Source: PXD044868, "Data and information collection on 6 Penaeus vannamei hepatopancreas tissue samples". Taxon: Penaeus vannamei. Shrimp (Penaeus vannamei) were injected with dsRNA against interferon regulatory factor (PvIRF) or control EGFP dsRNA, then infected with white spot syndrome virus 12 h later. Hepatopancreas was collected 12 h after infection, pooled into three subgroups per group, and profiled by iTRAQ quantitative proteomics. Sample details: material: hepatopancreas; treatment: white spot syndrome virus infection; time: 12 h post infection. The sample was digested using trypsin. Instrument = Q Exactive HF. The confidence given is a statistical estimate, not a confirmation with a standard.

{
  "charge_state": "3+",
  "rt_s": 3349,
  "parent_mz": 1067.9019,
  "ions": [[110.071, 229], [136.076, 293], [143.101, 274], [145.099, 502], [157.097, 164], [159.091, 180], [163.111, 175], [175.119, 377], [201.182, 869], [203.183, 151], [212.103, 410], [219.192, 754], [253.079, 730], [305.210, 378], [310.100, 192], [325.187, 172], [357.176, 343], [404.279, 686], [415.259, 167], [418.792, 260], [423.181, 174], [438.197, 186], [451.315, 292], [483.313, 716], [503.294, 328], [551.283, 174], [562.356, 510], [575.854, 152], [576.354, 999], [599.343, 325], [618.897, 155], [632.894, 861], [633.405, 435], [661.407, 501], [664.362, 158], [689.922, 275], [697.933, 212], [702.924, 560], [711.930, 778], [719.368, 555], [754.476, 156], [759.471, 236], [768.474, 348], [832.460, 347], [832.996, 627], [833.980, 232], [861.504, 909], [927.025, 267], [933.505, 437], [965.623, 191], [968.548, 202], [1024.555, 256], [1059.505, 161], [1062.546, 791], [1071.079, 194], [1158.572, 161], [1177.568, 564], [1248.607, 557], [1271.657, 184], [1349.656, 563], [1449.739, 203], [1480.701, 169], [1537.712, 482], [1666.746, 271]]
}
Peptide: (itraq8)-VK(itraq8)EWIGTLEGMTADETLSETQVR (prob. 0.99)
Chemical formula: C125[13C]14H229N35[15N]2O46S
Precursor mass error: -0.3 ppm
Bond coverage: 19 of 22
Protein: Vacuolar protein sorting-associated protein 28 homolog (C7M84_002561, A0A423TQJ8)
Neutral mass: 3200.684 Da
Order taken from the database: S18-E19, T20-V22
Marked peaks: imm W = 159.091; y1+ = 175.119; cleaved tag = 305.210; b1+ = 404.279; b2++ = 418.792; b3++ = 483.313; y4+ = 503.294; b4++ = 576.354; b5++ = 632.894; b6++ = 661.407; b7-H2O++ = 702.924; b7++ = 711.930; y6+ = 719.368; b8-H2O++ = 759.471; b8++ = 768.474; y7+ = 832.460; b9++ = 832.996; b10++ = 861.504; b11++ = 927.025; y8+ = 933.505; b3+ = 965.623; b12-H2O++ = 968.548; y9+ = 1062.546; y10+ = 1177.568; y11+ = 1248.607; y12+ = 1349.656; y13+ = 1480.701; y14+ = 1537.712; y15+ = 1666.746